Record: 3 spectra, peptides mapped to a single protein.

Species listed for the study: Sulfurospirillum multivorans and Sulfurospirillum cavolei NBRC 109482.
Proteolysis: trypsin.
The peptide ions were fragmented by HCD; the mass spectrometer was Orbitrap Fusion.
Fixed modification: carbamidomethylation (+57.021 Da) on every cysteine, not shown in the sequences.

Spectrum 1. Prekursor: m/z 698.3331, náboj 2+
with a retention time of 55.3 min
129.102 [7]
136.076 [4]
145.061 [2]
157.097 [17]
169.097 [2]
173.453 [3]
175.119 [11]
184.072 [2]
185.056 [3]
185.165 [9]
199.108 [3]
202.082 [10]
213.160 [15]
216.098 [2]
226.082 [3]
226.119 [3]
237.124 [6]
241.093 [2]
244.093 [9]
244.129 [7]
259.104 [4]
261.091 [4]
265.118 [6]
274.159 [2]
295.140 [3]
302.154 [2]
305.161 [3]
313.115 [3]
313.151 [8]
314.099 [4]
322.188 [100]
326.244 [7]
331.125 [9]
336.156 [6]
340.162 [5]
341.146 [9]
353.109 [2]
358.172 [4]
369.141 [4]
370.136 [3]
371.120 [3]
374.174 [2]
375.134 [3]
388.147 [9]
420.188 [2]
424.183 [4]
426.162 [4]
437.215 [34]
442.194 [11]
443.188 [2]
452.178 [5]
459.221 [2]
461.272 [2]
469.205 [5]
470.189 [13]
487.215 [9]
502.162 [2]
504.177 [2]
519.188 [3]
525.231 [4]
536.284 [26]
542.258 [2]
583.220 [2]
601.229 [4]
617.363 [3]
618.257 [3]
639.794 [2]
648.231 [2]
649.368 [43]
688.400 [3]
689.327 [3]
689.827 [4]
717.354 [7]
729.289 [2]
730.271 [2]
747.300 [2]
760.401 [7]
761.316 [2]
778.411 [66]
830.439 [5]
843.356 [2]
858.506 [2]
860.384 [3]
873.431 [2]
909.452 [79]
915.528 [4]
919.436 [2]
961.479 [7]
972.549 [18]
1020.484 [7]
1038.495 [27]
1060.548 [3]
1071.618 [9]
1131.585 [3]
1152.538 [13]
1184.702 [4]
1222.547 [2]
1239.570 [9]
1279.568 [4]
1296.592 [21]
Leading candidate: VGSNEMELVDFR
Assignment confidence: 0.99
Fragment matches: 322.188 = y2 | 909.452 = y7 | 778.411 = y6 | 649.368 = y5 | 437.215 = y3 | 1038.495 = y8 | 536.284 = y4 | 1296.592 = y11 | 157.097 = b2 | 1152.538 = y9 | 470.189 = b5-NH3 | 175.119 = y1 | 202.082 = SN internal | 244.093 = NE internal | 487.215 = b5 | 1239.570 = y10 | 341.146 = b4-NH3 | 388.147 = GSNE internal | 331.125 = SNE internal | 129.102 = a2 | 760.401 = y6-H2O | 1020.484 = y8-H2O | 244.129 = b3 | 469.205 = b5-H2O | 340.162 = b4-H2O | 358.172 = b4 | 689.827 = p-NH3(2+) | 1279.568 = y11-NH3 | 261.091 = EM internal | 601.229 = b6-NH3 | 259.104 = GSN internal | 375.134 = NEM internal | 618.257 = b6 | 226.082 = NE-H2O internal | 860.384 = b8 | 689.327 = p-H2O(2+) | 226.119 = b3-H2O | 305.161 = y2-NH3 | 313.115 = SNE-H2O internal | 730.271 = b7-NH3 | 216.098 = NE-CO internal | 459.221 = a5 | 747.300 = b7 | 639.794 = y11-H2O(2+) | 145.061 = GS internal | 241.093 = GSN-H2O internal | 420.188 = y3-NH3 | 1222.547 = y10-NH3 | 374.174 = MEL internal | 843.356 = b8-NH3 | 184.072 = SN-H2O internal | 504.177 = NEME internal | 729.289 = b7-H2O
Probably co-isolated: IVIVGGGLAGVATAAK, charge 2, m/z 698.93; its peaks: 213.160 = b2 | 326.244 = b3 | 461.272 = y5 | 617.363 = y7 | 688.400 = y8 | 858.506 = y10 | 915.528 = y11 | 972.549 = y12 | 1071.618 = y13 | 1184.702 = y14

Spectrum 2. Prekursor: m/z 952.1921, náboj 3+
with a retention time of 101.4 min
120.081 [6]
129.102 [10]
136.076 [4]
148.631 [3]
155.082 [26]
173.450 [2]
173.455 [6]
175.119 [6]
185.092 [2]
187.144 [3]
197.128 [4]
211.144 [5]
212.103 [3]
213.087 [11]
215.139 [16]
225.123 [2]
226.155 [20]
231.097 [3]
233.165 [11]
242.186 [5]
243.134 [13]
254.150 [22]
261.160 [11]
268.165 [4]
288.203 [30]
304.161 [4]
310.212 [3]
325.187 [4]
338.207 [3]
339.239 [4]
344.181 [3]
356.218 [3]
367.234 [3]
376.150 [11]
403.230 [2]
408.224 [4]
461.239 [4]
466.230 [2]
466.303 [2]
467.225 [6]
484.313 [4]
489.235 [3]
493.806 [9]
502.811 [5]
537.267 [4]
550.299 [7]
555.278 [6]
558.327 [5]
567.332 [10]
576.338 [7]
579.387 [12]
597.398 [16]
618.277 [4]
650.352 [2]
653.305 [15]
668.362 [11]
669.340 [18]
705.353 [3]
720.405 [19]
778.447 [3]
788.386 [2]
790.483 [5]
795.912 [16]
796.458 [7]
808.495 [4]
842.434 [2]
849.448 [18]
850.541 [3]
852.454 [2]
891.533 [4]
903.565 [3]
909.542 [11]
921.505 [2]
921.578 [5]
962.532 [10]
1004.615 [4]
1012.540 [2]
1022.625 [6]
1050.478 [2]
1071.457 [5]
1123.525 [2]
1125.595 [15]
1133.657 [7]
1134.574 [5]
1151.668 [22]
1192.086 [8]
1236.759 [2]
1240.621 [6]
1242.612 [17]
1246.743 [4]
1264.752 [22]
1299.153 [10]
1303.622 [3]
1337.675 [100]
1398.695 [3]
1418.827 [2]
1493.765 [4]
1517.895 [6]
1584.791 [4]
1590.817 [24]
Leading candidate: EIIKIPNLTELPGVPDYIEGIFDLR
Assignment confidence: 0.99
Fragment matches: 1337.675 = y11 | 288.203 = y2 | 155.082 = PG internal | 1590.817 = y14 | 1151.668 = b10 | 1264.752 = b11 | 254.150 = PGV internal | 720.405 = y6 | 849.448 = y7 | 669.340 = y11(2+) | 795.912 = y14(2+) | 215.139 = a2 | 597.398 = b5 | 1125.595 = y9 | 243.134 = b2 | 579.387 = b5-H2O | 376.150 = PDY internal | 261.160 = IF internal | 668.362 = PNLTEL internal | 233.165 = IF-CO internal | 213.087 = PD internal | 567.332 = b10-H2O(2+) | 962.532 = y8 | 576.338 = b10(2+) | 550.299 = y4 | 1133.657 = b10-H2O | 120.081 = imm. F | 555.278 = PNLTE internal | 1517.895 = b14 | 175.119 = y1 | 1022.625 = b9 | 1240.621 = y10 | 502.811 = b9-H2O(2+) | 921.578 = b8 | 242.186 = IK internal | 211.144 = IP internal | 790.483 = b7-H2O | 618.277 = PDYIE internal | 268.165 = LPG internal | 484.313 = b4 | 1246.743 = b11-H2O | 325.187 = IPN internal | 1493.765 = y13 | 339.239 = KIP internal | 136.076 = imm. Y | 808.495 = b7 | 1004.615 = b9-H2O | 197.128 = VP internal | 231.097 = TE internal | 356.218 = b3 | 212.103 = PN internal | 489.235 = PDYI internal | 903.565 = b8-H2O | 367.234 = LPGV internal | 338.207 = b3-H2O | 344.181 = LTE internal | 852.454 = y15(2+) | 403.230 = y3 | 185.092 = PD-CO internal | 225.123 = b2-H2O | 1418.827 = b13 | 1236.759 = a11 | 466.303 = b4-H2O | 466.230 = PGVPD internal

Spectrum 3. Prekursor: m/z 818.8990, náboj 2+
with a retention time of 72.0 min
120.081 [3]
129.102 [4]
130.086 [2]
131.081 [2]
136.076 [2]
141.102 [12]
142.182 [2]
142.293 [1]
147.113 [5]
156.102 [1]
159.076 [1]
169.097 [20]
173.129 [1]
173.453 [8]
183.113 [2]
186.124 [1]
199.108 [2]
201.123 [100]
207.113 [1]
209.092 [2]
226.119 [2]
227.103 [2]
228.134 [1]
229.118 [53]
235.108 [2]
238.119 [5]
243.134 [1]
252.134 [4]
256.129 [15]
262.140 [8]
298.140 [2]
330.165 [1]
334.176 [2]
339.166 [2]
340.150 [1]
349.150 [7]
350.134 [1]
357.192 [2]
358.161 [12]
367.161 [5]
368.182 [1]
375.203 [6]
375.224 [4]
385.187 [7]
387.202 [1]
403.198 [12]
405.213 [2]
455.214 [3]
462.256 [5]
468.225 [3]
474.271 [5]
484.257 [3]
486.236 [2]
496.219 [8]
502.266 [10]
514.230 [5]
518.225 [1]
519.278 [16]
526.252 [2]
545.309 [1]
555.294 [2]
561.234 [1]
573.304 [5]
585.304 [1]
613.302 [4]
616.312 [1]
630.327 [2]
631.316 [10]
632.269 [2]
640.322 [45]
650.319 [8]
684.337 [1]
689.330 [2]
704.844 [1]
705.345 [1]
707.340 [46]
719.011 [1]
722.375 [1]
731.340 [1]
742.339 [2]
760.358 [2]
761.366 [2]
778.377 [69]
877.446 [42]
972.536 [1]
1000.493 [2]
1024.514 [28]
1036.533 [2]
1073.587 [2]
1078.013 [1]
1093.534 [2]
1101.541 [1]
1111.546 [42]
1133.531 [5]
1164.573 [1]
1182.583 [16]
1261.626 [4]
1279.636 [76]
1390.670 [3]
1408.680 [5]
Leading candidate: DIEPASFVAGMGSLDK
Assignment confidence: 0.99
Fragment matches: 201.123 = a2 | 1279.636 = y13 | 778.377 = y8 | 229.118 = b2 | 707.340 = y7 | 640.322 = y13(2+) | 1111.546 = y11 | 877.446 = y9 | 1024.514 = y10 | 169.097 = PA internal | 519.278 = y5 | 1182.583 = y12 | 256.129 = PAS internal | 358.161 = b3 | 403.198 = PASF internal | 141.102 = PA-CO internal | 502.266 = PASFV internal | 631.316 = y13-H2O(2+) | 262.140 = y2 | 650.319 = y6 | 375.203 = FVAG internal | 1408.680 = y14 | 238.119 = PAS-H2O internal | 573.304 = PASFVA internal | 462.256 = y4 | 147.113 = y1 | 375.224 = y3 | 129.102 = y1-H2O | 1261.626 = y13-H2O | 455.214 = b4 | 1390.670 = y14-H2O | 120.081 = imm. F | 235.108 = SF internal | 298.140 = EPA internal | 405.213 = ASFV internal | 227.103 = EP internal | 760.358 = b7 | 1093.534 = y11-H2O | 131.081 = AS-CO internal | 526.252 = b5 | 209.092 = EP-H2O internal | 689.330 = y7-H2O | 199.108 = EP-CO internal | 334.176 = SFV internal | 742.339 = b7-H2O | 130.086 = y1-NH3 | 207.113 = SF-CO internal | 330.165 = a3 | 243.134 = IE internal | 340.150 = b3-H2O | 705.345 = y14(2+) 13C | 159.076 = AS internal | 704.844 = y14(2+) | 1164.573 = y12-H2O | 228.134 = VAG internal

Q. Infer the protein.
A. Chemotaxis protein CheV (cheV, A0AA86E1B3, Sulfurospirillum multivorans).

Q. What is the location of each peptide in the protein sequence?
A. VGSNEMELVDFR (9-20), EIIKIPNLTELPGVPDYIEGIFDLR (43-67), DIEPASFVAGMGSLDK (121-136).

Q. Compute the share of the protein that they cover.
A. 53/316 residues (17%).